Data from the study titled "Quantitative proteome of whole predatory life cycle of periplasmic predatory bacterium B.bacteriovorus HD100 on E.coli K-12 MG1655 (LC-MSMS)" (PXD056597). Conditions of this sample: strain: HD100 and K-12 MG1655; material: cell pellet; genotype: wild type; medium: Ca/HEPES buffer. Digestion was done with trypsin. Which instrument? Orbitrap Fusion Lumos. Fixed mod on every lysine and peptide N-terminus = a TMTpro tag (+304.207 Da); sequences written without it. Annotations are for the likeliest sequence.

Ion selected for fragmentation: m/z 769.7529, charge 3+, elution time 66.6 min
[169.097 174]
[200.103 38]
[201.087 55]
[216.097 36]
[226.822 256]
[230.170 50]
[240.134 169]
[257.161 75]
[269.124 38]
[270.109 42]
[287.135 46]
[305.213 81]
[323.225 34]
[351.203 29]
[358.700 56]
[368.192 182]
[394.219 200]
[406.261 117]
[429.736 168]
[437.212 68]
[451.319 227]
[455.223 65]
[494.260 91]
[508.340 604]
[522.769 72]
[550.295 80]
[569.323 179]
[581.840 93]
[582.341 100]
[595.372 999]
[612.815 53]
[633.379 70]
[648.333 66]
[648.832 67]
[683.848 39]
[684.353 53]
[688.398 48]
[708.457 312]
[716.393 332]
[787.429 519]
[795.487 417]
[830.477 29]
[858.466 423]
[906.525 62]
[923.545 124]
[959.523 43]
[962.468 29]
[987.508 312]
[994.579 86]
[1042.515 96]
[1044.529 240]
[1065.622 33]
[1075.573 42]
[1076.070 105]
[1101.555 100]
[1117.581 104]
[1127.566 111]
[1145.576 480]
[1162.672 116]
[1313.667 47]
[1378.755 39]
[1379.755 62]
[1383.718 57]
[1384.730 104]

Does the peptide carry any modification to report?
No modifications to list.

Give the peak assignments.
451.319: y1; 508.340: y2; 595.372: y3; 708.457: y4; 795.487: y5; 923.545: y6; 994.579: y7; 1065.622: y8; 1162.672: y9; 581.840: y9²⁺; 406.261: b1; 569.323: b2; 716.393: b3; 787.429: b4; 858.466: b5; 987.508: b6; 1044.529: b7; 1145.576: b8; 1313.667: b10; 906.525: y6-NH3; 1127.566: b8-H2O; 688.398: a3; 830.477: a5; 1117.581: a8; 169.097: internal-PA; 200.103: internal-AQ; 201.087: internal-AE; 216.097: internal-QS; 240.134: internal-PAA; 269.124: internal-AQS-H2O; 287.135: internal-AQS; 368.192: internal-PAAQ; 455.223: internal-PAAQS; 305.213: whole tag; 582.341: y9²⁺ 13C

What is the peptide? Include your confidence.
TYFAAEGTPAAQSLSGK (0.99)